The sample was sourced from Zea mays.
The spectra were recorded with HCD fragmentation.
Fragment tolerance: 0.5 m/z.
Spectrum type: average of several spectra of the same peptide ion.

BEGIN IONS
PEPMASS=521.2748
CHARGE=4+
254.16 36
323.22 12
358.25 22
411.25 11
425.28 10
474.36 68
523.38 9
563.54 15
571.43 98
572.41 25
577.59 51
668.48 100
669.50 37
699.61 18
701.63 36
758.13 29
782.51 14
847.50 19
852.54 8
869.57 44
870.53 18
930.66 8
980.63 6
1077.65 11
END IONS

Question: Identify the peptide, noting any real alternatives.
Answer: RPSQVIGMHFFNPPPVMK
How sure: confident

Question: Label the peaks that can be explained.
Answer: 254.16 b2 | 323.22 b3-H2O | 474.36 y4 | 571.43 y5 | 572.41 y5 isotope | 577.59 b10^2+ | 668.48 y6 | 669.50 y6 isotope | 701.63 y12^2+ | 758.13 y13^2+ | 782.51 y7 | 852.54 b8-NH3 | 869.57 b8 | 870.53 b8 isotope

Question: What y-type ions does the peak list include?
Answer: y4, y5, y6, y7, y12 and y13.